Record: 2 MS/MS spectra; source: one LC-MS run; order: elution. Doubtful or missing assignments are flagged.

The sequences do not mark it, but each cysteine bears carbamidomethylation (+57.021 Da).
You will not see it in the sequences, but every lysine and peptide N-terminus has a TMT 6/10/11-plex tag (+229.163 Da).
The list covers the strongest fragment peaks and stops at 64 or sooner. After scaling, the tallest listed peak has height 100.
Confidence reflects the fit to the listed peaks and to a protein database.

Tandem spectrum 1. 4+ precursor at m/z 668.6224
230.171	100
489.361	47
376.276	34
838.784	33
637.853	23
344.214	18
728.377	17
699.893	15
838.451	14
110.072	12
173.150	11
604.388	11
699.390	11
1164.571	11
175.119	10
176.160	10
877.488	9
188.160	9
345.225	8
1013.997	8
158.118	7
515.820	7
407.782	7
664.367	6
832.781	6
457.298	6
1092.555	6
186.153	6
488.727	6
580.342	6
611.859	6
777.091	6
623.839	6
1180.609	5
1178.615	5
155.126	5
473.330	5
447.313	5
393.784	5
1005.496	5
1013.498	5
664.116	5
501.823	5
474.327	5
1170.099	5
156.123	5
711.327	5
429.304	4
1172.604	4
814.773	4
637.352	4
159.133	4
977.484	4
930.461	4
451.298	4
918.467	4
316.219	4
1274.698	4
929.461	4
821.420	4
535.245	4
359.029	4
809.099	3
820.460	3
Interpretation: NLKSEEDM(diox)KGSEDLK (0.90)
Chemical formula: C102[13C]16H199N23[15N]4O39S
Neutral mass: 2670.460 Da
Peak annotations: 230.171 whole tag, 316.219 a1, 344.214 b1, 376.276 y1, 407.782 b3²⁺, 429.304 a2, 451.298 b4²⁺, 457.298 b2, 489.361 y2, 515.820 b5²⁺, 580.342 b6²⁺, 604.388 y3, 637.853 b7²⁺, 664.116 precursor-H2O⁴⁺, 664.367 precursor-NH3⁴⁺, 699.390 y8²⁺, 699.893 y8²⁺ M+1, 728.377 b13³⁺, 820.460 y5, 821.420 y10²⁺, 877.488 y6, 929.461 y12²⁺, 1274.698 b7

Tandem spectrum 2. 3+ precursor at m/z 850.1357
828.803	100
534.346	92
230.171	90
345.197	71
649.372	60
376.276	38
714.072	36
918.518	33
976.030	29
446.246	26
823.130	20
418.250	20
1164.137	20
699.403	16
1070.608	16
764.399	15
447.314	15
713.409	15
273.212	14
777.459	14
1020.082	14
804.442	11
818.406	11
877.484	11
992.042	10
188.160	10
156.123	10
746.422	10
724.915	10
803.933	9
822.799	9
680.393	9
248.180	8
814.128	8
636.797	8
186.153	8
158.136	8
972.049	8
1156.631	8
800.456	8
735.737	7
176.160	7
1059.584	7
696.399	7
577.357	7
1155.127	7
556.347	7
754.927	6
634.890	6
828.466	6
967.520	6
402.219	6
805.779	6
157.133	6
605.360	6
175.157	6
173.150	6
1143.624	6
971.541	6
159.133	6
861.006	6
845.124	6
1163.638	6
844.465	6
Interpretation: DTPPKRE(me)EM(ox)VLDDSAK (0.45); DTPPKREE(me)M(ox)VLDDSAK (0.45)
Neutral mass: 2547.385 Da
Peak annotations for the leading candidate: 230.171 whole tag, 345.197 b1, 376.276 y1, 418.250 a2, 446.246 b2, 447.314 y2, 534.346 y3, 577.357 b6²⁺, 649.372 y4, 713.409 b8²⁺, 764.399 y5, 828.803 precursor-CH4SO³⁺, 844.465 precursor-NH3³⁺, 877.484 y6, 1059.584 y8-CH4SO

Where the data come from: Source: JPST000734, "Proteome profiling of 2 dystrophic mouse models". The sample comes from Mus musculus. Sample details: strain: C57BL/6 background; material: tibialis anterior muscle; health: mixed: healthy and Duchenne muscular dystrophy models; time: 16 weeks of age; multiplexed genotypes: wild type, mdx, mdx52 (3 mice each); fraction: IEF fraction 56. The digest was prepared with trypsin. The instrument in this experiment was Q Exactive; ions were fragmented by HCD.